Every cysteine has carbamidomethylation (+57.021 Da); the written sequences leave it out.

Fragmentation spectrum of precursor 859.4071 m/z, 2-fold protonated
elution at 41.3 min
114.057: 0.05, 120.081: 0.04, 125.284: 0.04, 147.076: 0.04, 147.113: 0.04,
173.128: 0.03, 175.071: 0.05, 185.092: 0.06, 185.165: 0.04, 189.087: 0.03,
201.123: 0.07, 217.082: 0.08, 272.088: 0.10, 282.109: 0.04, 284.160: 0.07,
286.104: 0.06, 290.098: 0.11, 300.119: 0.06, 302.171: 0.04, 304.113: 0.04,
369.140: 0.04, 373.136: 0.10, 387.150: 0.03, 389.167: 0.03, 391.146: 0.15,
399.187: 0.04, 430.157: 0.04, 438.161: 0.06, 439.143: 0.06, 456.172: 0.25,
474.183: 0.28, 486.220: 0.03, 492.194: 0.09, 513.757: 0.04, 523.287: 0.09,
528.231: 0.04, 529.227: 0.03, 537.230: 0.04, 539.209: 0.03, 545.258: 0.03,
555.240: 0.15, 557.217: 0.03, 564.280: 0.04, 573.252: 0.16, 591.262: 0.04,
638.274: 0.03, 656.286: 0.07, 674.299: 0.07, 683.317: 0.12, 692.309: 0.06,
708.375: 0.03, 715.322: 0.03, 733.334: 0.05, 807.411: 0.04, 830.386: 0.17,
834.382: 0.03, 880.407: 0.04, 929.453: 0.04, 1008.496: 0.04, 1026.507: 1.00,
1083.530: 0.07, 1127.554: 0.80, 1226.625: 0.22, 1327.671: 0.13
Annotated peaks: [(120.08, "imm(F)"), (147.08, "a2"), (147.11, "y1"), (173.13, "int. TV-CO"), (175.07, "b2"), (189.09, "int. DT-CO"), (201.12, "int. TV"), (217.08, "int. DT"), (272.09, "b3-H2O"), (284.16, "int. TTV-H2O"), (286.10, "int. SDT-H2O"), (290.10, "b3"), (302.17, "int. TTV"), (304.11, "int. SDT"), (373.14, "b4-H2O"), (391.15, "b4"), (474.18, "b5-H2O"), (492.19, "b5"), (513.76, "y9++"), (523.29, "y5"), (564.28, "y10++"), (573.25, "b6-H2O"), (591.26, "b6"), (674.30, "b7-H2O"), (683.32, "y6"), (692.31, "b7"), (830.39, "y7"), (929.45, "y8"), (1008.50, "y9-H2O"), (1026.51, "y9"), (1127.55, "y10"), (1226.63, "y11"), (1327.67, "y12")]
Assignment: SSDTTVTPVFCGTAFK
Reliability: 99%
Also possible: none in contention
Mods: only the fixed ones; Monoisotopic mass: 1716.8029 Da; Share of listed intensity explained: 73%; Bond coverage: 11 of 15; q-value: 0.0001; Species: Streptomyces albidoflavus; Neutral mass: 1716.800 Da

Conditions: Protease for the digest: trypsin. Spectra were acquired by HCD fragmentation; the instrument was Orbitrap Exploris 480.